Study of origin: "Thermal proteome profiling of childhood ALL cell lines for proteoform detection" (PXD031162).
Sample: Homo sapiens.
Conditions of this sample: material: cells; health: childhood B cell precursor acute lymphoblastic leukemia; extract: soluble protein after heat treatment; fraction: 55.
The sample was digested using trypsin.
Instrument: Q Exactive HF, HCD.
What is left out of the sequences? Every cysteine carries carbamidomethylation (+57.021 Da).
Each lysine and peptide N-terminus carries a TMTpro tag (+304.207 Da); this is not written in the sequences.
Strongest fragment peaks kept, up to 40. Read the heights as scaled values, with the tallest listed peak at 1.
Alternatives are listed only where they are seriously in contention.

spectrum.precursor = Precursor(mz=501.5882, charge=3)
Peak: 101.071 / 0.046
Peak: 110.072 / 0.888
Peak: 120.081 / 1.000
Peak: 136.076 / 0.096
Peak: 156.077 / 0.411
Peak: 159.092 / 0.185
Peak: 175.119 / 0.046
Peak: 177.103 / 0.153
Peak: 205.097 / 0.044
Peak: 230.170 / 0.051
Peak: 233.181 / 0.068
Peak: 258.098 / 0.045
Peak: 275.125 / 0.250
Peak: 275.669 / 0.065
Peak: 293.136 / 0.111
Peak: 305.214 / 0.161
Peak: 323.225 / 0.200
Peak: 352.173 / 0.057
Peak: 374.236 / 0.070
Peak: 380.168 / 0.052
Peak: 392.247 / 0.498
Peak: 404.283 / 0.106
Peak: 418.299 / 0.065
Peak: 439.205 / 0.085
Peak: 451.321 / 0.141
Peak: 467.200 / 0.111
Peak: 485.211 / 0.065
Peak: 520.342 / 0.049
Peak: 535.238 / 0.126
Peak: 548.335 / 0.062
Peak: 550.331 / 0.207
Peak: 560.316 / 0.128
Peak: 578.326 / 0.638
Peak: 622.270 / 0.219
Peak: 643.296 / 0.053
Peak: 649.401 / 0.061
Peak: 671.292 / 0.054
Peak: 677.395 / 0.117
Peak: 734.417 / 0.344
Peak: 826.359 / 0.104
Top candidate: SWVGFSGGQHH, very strong, 99%
Mods: only the fixed ones
Monoisotopic mass: 1501.7387 Da
Error: +2.7 ppm
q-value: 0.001
From protein: Regulator of chromosome condensation (RCC1, P18754)
Location: 295-305
Species: Homo sapiens
Observed mass: 1501.743 Da
Residues whose order the peaks leave open: G7-Q9
Identified fragments:
Peak: 101.071 / 0.046 <imm Q>
Peak: 110.072 / 0.888 <imm H>
Peak: 120.081 / 1.000 <imm F>
Peak: 136.076 / 0.096 <unassigned>
Peak: 156.077 / 0.411 <y1>
Peak: 159.092 / 0.185 <imm W>
Peak: 175.119 / 0.046 <unassigned>
Peak: 177.103 / 0.153 <internal GF-CO>
Peak: 205.097 / 0.044 <internal GF>
Peak: 230.170 / 0.051 <unassigned>
Peak: 233.181 / 0.068 <unassigned>
Peak: 258.098 / 0.045 <unassigned>
Peak: 275.125 / 0.250 <y2-H2O>
Peak: 275.669 / 0.065 <unassigned>
Peak: 293.136 / 0.111 <y2>
Peak: 305.214 / 0.161 <whole tag>
Peak: 323.225 / 0.200 <unassigned>
Peak: 352.173 / 0.057 <unassigned>
Peak: 374.236 / 0.070 <unassigned>
Peak: 380.168 / 0.052 <internal GGQH>
Peak: 392.247 / 0.498 <b1>
Peak: 404.283 / 0.106 <unassigned>
Peak: 418.299 / 0.065 <unassigned>
Peak: 439.205 / 0.085 <unassigned>
Peak: 451.321 / 0.141 <unassigned>
Peak: 467.200 / 0.111 <unassigned>
Peak: 485.211 / 0.065 <unassigned>
Peak: 520.342 / 0.049 <unassigned>
Peak: 535.238 / 0.126 <y5>
Peak: 548.335 / 0.062 <unassigned>
Peak: 550.331 / 0.207 <a2>
Peak: 560.316 / 0.128 <b2-H2O>
Peak: 578.326 / 0.638 <b2>
Peak: 622.270 / 0.219 <y6>
Peak: 643.296 / 0.053 <unassigned>
Peak: 649.401 / 0.061 <a3>
Peak: 671.292 / 0.054 <unassigned>
Peak: 677.395 / 0.117 <b3>
Peak: 734.417 / 0.344 <b4>
Peak: 826.359 / 0.104 <y8>